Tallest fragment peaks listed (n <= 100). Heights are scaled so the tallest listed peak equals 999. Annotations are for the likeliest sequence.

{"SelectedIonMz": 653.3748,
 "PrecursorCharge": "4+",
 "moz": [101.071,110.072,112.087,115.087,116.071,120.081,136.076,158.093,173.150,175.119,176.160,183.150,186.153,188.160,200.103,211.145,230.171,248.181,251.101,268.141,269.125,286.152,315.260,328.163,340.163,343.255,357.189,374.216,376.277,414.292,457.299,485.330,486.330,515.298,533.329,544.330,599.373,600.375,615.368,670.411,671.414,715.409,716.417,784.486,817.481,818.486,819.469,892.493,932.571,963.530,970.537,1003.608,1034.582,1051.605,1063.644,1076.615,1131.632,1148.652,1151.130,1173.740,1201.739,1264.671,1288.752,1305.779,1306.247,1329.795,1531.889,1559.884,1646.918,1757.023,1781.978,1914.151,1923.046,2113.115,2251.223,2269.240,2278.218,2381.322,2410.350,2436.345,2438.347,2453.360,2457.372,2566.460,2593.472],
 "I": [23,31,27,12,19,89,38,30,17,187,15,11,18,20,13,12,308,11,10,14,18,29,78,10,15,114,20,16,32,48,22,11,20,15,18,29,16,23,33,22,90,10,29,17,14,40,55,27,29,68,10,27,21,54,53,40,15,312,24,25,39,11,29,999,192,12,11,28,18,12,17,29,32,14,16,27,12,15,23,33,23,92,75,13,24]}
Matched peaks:
mz,ion
175.119,y(1)
1051.605,y(8)
343.255,b(1)
457.299,b(2)
544.330,b(3)
615.368,b(4)
716.417,b(5)
1201.739,b(7)
1329.795,b(8)
1559.884,b(10)
1646.918,b(11)
158.093,y(1)-NH3
515.298,y(4)-NH3
784.486,y(6)-NH3
1034.582,y(8)-NH3
1264.671,y(10)-NH3
2251.223,y(17)-NH3
315.260,a(1)
1173.740,a(7)
1531.889,a(10)
101.071,immonium Q
112.087,immonium R-NH3
120.081,immonium F
136.076,immonium Y
230.171,cleaved tag
Hits:
  [TMT6plex]-LNSATQK[TMT6plex]QTESYLRPLFR | near certain
Modified residues: a TMT 6/10/11-plex tag on the N-terminus and a TMT 6/10/11-plex tag on K7
Formula: C111[13C]8H194N30[15N]2O33
Monoisotopic mass: 2609.4695 Da
Mass error: +0.2 ppm
Backbone bonds with an ion: 10 of 17
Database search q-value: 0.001
From protein: Pre-mRNA-splicing factor 18 (PRPF18, Q99633)
Neutral mass: 2609.470 Da

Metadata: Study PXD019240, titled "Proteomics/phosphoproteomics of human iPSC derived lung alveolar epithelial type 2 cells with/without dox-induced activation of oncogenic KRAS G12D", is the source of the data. Origin (species): Homo sapiens. Digest: trypsin. Source instrument: Q Exactive HF-X. Where isotope peaks gave a fragment's charge, it was converted to its singly charged m/z.